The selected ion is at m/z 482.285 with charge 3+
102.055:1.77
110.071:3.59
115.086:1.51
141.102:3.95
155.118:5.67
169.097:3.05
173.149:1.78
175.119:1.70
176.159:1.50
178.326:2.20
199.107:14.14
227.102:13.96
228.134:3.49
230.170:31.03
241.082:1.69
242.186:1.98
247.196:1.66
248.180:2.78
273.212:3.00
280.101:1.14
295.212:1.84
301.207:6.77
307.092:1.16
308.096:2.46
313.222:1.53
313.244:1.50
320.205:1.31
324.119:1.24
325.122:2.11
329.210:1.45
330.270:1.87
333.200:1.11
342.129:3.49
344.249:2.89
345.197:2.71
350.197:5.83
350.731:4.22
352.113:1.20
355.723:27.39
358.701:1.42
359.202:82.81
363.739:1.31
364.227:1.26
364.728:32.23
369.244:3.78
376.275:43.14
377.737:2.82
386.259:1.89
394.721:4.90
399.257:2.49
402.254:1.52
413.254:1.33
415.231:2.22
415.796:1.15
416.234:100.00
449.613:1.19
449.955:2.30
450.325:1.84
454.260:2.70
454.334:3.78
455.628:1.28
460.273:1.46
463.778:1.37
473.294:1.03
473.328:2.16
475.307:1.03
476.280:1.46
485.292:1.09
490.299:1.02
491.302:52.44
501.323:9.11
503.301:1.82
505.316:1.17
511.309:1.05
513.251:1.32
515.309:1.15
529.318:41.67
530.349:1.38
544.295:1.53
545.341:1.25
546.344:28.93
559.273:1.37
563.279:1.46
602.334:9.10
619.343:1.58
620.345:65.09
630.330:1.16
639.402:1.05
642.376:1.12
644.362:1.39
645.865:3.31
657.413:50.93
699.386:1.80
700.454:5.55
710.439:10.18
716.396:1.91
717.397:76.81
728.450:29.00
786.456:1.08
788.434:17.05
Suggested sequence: ADIK(tmt)APEDK(tmt) - near certain, 99%
Modifications: a TMT 6/10/11-plex tag on K4 and a TMT 6/10/11-plex tag on K9; Monoisotopic mass: 1443.8339 Da; Bond coverage: 5 of 8; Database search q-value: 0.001; Protein's organism: Mus musculus; Neutral mass: 1443.833 Da; Order not fixed by the main ion series: A1-K4
Annotation: y_1 = 376.275, y_2 = 491.302, y_3 = 620.345, y_4 = 717.397, y_4(2+) = 359.202, y_5 = 788.434, y_5(2+) = 394.721, b_4 = 657.413, b_4(2+) = 329.210, b_5 = 728.450, b_5(2+) = 364.728, b_6(2+) = 413.254, y_2-H2O = 473.294, y_3-H2O = 602.334, y_4-H2O = 699.386, y_4-H2O(2+) = 350.197, b_4-H2O = 639.402, b_4-H2O(2+) = 320.205, b_5-H2O = 710.439, b_5-H2O(2+) = 355.723, a_5 = 700.454, prec-H2O(3+) = 476.280, int. AP-CO = 141.102, int. AP = 169.097, int. PE-CO = 199.107, int. PE = 227.102, int. PED-H2O = 324.119, int. PED = 342.129, immonium E = 102.055, tag ion = 230.170

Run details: Biological source: Mus musculus. Recorded for this sample: strain: C57BL/6J; material: quadriceps muscle; extract: TiO2 phosphopeptide enrichment (acetyl-lysine flow-through); sex: female; mixed groups: young, aged, aged + Corylin, pooled reference. The sample was digested using trypsin. MS/MS acquired on Orbitrap Fusion Lumos.